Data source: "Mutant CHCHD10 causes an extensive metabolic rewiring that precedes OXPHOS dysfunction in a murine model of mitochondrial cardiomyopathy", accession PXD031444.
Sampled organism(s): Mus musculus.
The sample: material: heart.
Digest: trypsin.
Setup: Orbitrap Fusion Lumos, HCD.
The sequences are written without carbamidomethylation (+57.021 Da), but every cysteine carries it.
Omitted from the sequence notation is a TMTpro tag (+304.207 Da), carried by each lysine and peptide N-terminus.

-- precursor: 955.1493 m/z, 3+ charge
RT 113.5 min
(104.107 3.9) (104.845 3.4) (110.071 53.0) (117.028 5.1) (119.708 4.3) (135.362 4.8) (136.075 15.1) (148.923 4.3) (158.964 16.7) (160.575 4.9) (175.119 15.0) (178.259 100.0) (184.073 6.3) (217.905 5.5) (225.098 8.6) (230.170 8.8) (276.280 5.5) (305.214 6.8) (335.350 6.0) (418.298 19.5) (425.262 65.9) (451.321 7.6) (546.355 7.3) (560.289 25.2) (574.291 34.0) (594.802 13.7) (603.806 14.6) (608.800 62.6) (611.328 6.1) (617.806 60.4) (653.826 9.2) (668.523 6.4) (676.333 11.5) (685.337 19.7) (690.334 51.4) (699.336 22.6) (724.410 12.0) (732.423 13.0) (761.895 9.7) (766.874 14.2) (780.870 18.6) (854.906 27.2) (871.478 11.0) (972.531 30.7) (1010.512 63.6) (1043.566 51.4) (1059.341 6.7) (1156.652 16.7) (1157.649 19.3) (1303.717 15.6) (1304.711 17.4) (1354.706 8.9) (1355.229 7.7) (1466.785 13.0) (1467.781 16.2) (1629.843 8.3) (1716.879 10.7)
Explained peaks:
- y1, 175.119
- y3, 425.262
- y5, 611.328
- y6, 724.410
- y7, 871.478
- y8, 972.531
- y9, 1043.566
- y10, 1156.652
- y11, 1303.717
- y12, 1466.785
- y13, 1629.843
- y14, 1716.879
- b1, 418.298
- b2, 546.355
- b4, 732.423
- b6, 1010.512
- b7++, 574.291
- b8++, 617.806
- b9++, 699.336
- b10++, 780.870
- b8-H2O++, 608.800
- b9-H2O++, 690.334
- int HS, 225.098
- Imm-H, 110.071
- Imm-Y, 136.075
- intact tag, 305.214
- y10 iso1, 1157.649
- y11 iso1, 1304.711
- y12 iso1, 1467.781
What it could be:
1. LQEGYDHSYYFIATFIADHIR (99%)
Modifications: only the fixed ones | Chemical formula: C128[13C]7H192N30[15N]2O37 | Intensity explained: 67% | Bonds covered: 16 of 20 | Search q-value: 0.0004 | Protein's organism: Mus musculus | Measured neutral mass: 2862.426 Da